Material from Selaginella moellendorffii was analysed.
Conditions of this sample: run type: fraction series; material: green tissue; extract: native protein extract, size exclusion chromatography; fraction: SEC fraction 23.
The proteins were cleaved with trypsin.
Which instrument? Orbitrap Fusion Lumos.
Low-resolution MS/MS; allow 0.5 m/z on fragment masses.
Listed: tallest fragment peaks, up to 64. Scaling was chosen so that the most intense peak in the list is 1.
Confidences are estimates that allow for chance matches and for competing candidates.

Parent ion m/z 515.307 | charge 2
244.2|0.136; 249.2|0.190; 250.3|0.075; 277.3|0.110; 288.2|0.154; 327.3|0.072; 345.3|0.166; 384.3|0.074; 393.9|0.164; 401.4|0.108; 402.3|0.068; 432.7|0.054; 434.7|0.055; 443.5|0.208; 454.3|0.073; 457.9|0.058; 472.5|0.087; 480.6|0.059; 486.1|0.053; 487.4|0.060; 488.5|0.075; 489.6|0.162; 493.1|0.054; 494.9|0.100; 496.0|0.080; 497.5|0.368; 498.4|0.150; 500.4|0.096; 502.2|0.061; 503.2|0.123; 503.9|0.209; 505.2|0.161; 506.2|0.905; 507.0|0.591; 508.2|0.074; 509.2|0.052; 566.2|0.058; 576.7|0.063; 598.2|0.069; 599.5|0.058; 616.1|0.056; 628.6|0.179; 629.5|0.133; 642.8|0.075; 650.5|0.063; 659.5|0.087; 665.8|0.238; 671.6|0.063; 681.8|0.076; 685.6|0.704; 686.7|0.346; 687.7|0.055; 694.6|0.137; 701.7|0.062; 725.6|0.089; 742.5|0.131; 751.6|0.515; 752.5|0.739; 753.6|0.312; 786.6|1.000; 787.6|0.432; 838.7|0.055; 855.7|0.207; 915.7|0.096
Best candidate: SGVTGLNIIR
Estimated probability: 0.99
Elemental formula: C44H80N14O14
Theoretical neutral mass: 1028.5978 Da
Bonds covered: 7 of 9
Neutral mass: 1028.599 Da
Assigned peaks: y(7) at 786.6 | precursor-H2O 2+ at 506.2 | y(6) at 685.6 | y(7) iso1 at 787.6 | y(4)-H2O or b(6)-H2O at 497.5 | y(6) iso1 at 686.7 | y(8) 2+ at 443.5 | b(9) at 855.7 | y(5) at 628.6 | b(4) at 345.3 | y(7) 2+ at 393.9 | y(2) at 288.2 | b(3) at 244.2 | b(8) at 742.5 | y(3) at 401.4 | b(8)-NH3 at 725.6 | b(4)-H2O at 327.3 | a(6) at 487.4 | b(9)-NH3 at 838.7